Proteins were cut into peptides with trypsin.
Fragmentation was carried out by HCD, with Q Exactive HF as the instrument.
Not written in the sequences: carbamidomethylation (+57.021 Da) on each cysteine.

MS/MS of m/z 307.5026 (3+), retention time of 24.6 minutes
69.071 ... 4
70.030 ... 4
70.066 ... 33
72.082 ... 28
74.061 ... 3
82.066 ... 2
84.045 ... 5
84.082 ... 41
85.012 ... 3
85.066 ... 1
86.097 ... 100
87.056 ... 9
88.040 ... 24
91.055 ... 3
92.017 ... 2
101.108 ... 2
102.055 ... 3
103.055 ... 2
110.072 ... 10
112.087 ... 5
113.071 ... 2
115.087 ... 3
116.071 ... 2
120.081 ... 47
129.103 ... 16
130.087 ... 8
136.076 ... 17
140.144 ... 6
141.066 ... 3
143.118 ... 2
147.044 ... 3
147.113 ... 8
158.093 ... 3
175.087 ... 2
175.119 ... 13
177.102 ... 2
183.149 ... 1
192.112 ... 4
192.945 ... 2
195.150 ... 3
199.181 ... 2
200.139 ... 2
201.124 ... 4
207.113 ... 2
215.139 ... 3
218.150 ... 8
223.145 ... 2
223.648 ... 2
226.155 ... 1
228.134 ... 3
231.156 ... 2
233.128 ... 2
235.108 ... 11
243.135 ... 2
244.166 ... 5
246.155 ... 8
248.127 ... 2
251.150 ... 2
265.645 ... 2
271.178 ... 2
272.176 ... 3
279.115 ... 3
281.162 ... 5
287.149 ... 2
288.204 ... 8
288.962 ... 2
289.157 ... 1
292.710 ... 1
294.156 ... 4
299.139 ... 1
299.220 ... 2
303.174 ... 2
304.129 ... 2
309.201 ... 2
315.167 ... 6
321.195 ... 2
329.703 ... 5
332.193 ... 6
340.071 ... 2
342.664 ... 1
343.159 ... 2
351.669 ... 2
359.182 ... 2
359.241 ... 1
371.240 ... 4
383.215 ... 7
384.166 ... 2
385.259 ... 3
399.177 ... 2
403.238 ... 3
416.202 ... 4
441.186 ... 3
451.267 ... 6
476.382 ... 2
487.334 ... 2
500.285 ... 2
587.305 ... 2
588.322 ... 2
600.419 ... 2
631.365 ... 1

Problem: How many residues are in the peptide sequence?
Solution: 8 residues.

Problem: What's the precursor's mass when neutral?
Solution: Neutral mass = 3 × (m/z − 1.00728) = 919.486 Da.

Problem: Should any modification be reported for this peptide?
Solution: No, there is none to report.

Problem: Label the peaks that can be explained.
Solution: 147.113 [y1], 74.061 [y1++], 218.150 [y2], 332.193 [y3], 223.145 [y4++], 329.703 [y6++], 403.238 [y7++], 129.103 [y1-H2O], 130.087 [y1-NH3], 200.139 [y2-H2O], 201.124 [y2-NH3], 315.167 [y3-NH3], 321.195 [y6-NH3++], 88.040 [a1], 235.108 [a2], 84.082 [imm K-NH3], 86.097 [imm L/I], 87.056 [imm N], 101.108 [imm K], 112.087 [imm R-NH3], 120.081 [imm F]

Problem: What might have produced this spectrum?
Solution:
1. DFRGLNAK - 0.99

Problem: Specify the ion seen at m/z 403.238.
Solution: Assignment for m/z 403.238: y7++, i.e. the last 7 residues (FRGLNAK), charge 2+.

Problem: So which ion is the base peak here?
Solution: What appears at m/z 86.097 is imm L/I, namely the immonium ion of leucine or isoleucine.

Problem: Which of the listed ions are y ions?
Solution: y1, y2, y3, y4, y6 and y7.

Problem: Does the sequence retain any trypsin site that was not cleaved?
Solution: missed=1; after R3.